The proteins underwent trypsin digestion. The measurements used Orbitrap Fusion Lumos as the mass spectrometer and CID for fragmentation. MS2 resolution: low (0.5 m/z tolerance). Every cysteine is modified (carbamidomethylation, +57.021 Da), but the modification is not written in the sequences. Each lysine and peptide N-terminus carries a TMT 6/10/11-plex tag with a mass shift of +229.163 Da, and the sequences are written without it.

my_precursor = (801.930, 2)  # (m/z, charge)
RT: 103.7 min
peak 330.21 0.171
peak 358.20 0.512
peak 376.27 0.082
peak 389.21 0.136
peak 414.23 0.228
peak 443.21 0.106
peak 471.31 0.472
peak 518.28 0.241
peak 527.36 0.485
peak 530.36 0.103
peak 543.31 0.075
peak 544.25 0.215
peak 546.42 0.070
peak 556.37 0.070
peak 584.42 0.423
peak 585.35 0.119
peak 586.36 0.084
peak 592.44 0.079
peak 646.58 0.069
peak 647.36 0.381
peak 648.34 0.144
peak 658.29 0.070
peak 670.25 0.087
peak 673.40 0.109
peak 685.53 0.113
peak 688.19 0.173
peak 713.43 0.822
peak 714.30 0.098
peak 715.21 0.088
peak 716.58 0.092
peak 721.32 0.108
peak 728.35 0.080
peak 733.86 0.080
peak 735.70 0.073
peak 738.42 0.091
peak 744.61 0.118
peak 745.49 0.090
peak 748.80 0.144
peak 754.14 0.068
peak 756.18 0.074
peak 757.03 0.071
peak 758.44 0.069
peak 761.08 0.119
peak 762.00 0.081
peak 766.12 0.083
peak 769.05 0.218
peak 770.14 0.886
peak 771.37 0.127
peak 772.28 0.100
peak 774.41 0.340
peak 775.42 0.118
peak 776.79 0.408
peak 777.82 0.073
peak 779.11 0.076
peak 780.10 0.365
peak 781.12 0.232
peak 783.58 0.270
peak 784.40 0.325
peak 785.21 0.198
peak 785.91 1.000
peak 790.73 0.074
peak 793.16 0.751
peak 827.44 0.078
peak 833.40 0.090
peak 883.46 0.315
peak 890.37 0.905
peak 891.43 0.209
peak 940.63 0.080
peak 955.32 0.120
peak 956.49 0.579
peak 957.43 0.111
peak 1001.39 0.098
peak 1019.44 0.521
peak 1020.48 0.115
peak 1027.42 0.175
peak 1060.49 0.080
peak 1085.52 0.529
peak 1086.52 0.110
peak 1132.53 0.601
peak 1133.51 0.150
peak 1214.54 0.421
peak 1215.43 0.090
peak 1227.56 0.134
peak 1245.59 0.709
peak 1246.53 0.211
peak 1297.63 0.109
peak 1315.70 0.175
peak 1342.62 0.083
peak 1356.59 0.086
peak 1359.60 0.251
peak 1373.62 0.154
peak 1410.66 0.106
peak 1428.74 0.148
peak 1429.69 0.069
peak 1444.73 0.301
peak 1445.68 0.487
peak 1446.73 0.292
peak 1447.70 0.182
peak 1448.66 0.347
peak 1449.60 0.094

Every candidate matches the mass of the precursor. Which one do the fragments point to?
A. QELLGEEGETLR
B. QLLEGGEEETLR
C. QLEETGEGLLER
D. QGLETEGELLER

Option B. b and y ions matched in the spectrum: 12 for A, 20 for B, 7 for C and 6 for D.

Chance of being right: 0.99
Fragment annotation: 890.37 is y8+, 713.43 is b4+, 793.16 is p-H2O++, 1245.59 is y11+, 1132.53 is y10+, 956.49 is b7+, 1085.52 is b8+, 1019.44 is y9+, 358.20 is b1+, 471.31 is b2+, 584.42 is b3+, 1214.54 is b9+, 647.36 is y5+, 518.28 is y4+, 1246.53 is y11+ isotope, 891.43 is y8+ isotope, 1315.70 is b10+, 330.21 is a1+, 1133.51 is y10+ isotope, 1428.74 is b11+, 648.34 is y5+ isotope, 389.21 is y3+, 1227.56 is y11-H2O+, 585.35 is b3+ isotope, 1020.48 is y9+ isotope, 957.43 is b7+ isotope, 1086.52 is b8+ isotope, 1297.63 is b10-H2O+, 1410.66 is b11-H2O+, 443.21 is a2+, 1001.39 is y9-H2O+, 714.30 is b4+ isotope, 833.40 is y7+, 1215.43 is b9+ isotope, 827.44 is b6+, 556.37 is a3+, 758.44 is y6-H2O+, 1429.69 is b11+ isotope